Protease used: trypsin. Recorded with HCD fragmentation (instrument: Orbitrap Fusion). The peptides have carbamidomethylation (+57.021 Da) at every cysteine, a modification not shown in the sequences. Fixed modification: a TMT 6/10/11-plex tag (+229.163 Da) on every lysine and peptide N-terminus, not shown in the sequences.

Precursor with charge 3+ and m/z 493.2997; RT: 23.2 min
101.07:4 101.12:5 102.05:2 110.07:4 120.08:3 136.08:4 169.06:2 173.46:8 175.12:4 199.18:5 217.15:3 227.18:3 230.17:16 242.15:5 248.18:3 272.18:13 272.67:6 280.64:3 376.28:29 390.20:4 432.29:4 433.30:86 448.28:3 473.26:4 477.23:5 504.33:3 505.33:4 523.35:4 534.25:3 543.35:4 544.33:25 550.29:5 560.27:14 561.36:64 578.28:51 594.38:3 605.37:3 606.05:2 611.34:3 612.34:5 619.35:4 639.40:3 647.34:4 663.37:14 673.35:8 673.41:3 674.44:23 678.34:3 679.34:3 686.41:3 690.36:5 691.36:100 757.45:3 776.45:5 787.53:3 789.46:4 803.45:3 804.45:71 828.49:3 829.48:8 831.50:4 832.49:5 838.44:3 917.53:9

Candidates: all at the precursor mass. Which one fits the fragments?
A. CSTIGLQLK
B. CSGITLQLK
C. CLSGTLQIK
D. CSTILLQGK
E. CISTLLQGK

CSTILLQGK, labeled D.

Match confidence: almost certain, 99%
Interpreted peaks:
101.07  imm Q
199.18  int IL-CO
217.15  y2(2+)
227.18  int IL
230.17  cleaved tag
242.15  int LQ
272.67  y3-NH3(2+)
376.28  y1
390.20  b1
433.30  y2
477.23  b2
543.35  y3-H2O
544.33  y3-NH3
550.29  a3
560.27  b3-H2O
561.36  y3
578.28  b3
663.37  a4
673.35  b4-H2O
674.44  y4
691.36  b4
776.45  a5
787.53  y5
804.45  b5
917.53  b6